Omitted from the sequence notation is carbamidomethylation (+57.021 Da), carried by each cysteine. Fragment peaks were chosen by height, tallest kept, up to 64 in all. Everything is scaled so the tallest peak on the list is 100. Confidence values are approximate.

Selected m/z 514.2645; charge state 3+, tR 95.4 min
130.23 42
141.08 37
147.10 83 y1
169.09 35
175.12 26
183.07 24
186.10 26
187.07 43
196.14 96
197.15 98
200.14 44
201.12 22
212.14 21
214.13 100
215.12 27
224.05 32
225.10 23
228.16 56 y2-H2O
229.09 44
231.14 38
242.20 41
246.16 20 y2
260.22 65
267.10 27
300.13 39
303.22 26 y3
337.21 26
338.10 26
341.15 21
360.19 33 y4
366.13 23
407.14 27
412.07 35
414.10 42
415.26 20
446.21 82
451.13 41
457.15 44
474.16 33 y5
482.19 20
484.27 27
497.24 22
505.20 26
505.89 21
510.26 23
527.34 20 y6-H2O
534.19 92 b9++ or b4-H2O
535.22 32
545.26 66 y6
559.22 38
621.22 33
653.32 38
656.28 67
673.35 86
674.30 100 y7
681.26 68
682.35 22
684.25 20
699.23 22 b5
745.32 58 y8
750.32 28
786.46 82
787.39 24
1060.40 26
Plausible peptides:
* EFKFFPAEANGGVK | 0.99
Theoretical neutral mass: 1539.7722 Da | Precursor error: -0.3 ppm | Bonds covered: 9 of 13 | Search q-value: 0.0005 | Organism: Escherichia coli | Precursor neutral mass: 1539.772 Da | Order not fixed by the main ion series: E1-F5

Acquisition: Sample from Escherichia coli. The sample: material: cells. Digestion of the proteins employed trypsin. Note that the instrument was Orbitrap Fusion Lumos. Fragment tolerance: 0.5 m/z.